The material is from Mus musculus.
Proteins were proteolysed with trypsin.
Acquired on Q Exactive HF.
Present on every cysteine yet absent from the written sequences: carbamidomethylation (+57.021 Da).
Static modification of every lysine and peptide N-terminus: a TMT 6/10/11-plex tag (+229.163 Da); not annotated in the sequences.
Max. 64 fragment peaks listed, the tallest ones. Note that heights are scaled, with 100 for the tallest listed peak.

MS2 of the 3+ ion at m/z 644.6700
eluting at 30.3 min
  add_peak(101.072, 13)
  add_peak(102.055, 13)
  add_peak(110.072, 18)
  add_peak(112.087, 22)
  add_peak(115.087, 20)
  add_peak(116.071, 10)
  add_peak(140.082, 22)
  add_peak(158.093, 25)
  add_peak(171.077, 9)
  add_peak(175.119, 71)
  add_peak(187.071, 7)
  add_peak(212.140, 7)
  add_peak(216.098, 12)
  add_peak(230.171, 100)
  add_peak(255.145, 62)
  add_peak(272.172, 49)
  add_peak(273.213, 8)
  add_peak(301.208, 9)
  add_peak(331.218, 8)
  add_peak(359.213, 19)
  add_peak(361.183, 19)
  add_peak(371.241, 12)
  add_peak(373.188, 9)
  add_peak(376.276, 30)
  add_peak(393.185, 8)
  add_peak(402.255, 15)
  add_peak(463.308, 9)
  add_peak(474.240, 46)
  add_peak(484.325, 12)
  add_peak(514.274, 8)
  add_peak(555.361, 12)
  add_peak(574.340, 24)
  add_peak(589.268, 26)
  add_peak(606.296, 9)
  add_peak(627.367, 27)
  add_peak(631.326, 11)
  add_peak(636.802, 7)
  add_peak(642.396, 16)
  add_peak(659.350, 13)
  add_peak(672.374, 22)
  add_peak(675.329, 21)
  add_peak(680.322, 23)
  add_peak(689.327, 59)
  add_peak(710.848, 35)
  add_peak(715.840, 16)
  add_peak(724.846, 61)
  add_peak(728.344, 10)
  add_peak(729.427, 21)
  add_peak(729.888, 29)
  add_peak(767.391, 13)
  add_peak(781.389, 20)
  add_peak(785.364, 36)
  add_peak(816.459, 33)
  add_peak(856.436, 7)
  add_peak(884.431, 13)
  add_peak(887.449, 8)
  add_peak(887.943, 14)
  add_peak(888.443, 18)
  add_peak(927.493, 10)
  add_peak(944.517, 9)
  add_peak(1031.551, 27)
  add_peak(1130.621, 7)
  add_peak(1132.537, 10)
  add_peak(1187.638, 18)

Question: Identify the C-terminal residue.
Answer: Arginine [R].

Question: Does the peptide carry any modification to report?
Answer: Modifications to report: none.

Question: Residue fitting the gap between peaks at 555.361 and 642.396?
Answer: gap=87.035; residue=serine (S); residue mass=87.032

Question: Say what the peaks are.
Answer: y1+ (175.119); y2+ (272.172); y3+ (371.241); y4+ (484.325); y5+ (555.361); y6+ (642.396); y7+ (729.427); y8+ (816.459); y9+ (944.517); y10+ (1031.551); y11+ (1130.621); y12+ (1187.638); y13++ (672.374); y14++ (729.888); b1+ (359.213); b2+ (474.240); b3+ (589.268); b4++ (373.188); b11++ (689.327); b12++ (724.846); b13++ (781.389); y1-NH3+ (158.093); y2-NH3+ (255.145); y9-NH3+ (927.493); b4-NH3+ (728.344); b5-NH3+ (785.364); b5-NH3++ (393.185); b6-NH3+ (884.431); b10-H2O++ (636.802); b11-H2O++ (680.322); b12-H2O++ (715.840); a1+ (331.218); internal SQ (216.098); immonium Q (101.072); immonium E (102.055); immonium R-NH3 (112.087); tag ion (230.171)

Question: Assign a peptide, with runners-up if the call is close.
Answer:
#1 EDDRGVSQSSSALVPR [0.99]

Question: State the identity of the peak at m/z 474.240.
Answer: The ion observed at m/z 474.240 is b2+. It represents the first 2 residues (ED), charge 1+.

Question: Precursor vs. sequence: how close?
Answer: Theoretical m/z = 644.6710, thus error = -1.5 ppm.

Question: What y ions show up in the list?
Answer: y1, y2, y3, y4, y5, y6, y7, y8, y9, y10, y11, y12, y13 and y14.